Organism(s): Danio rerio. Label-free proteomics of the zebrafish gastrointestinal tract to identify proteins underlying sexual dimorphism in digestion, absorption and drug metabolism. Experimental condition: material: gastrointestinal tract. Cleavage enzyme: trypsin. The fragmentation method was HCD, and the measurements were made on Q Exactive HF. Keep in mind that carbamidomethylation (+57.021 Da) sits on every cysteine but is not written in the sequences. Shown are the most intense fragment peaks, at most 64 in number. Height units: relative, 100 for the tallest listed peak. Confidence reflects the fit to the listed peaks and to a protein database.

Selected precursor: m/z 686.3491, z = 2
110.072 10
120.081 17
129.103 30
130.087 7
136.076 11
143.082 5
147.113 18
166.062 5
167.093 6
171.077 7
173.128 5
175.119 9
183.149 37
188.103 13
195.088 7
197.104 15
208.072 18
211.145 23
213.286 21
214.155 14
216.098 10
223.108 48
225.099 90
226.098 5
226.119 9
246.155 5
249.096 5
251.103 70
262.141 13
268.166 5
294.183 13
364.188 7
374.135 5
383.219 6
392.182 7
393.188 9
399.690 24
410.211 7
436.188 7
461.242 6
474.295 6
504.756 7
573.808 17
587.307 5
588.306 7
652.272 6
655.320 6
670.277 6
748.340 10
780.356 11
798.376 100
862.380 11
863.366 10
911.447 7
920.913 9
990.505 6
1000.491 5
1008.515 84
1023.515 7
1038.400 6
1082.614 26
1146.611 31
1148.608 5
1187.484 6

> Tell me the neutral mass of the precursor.
1370.684 Da, i.e. (m/z − 1.00728) × 2.

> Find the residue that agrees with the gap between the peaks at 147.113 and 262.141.
That is a gap of 115.028, so it matches aspartate (D) (residue mass 115.027).

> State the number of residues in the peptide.
The peptide is 13 residues long.

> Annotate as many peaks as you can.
[(147.11, "y(1) +K"), (262.14, "y(2) +D"), (798.38, "y(8)"), (399.69, "y(8)++"), (1008.52, "y(10) +PL"), (504.76, "y(10)++"), (251.10, "b(2) +SY"), (364.19, "b(3) +I"), (461.24, "b(4) +P"), (129.10, "y(1)-H2O"), (130.09, "y(1)-NH3"), (990.51, "y(10)-H2O"), (223.11, "a(2)"), (167.09, "internal-GH-CO"), (183.15, "internal-IP-CO"), (195.09, "internal-GH"), (211.15, "internal-IP"), (268.17, "internal-LPG"), (110.07, "imm(H)"), (136.08, "imm(Y)")]

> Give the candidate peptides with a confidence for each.
SYIPLPGSGHTDK
Match probability: 99%

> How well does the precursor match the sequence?
m/z calculated: 686.3488. Resulting error: +0.4 ppm.

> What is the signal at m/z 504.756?
Assignment for m/z 504.756: y(10)++, i.e. the last 10 residues (PLPGSGHTDK), charge 2+.

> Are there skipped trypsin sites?
No, none.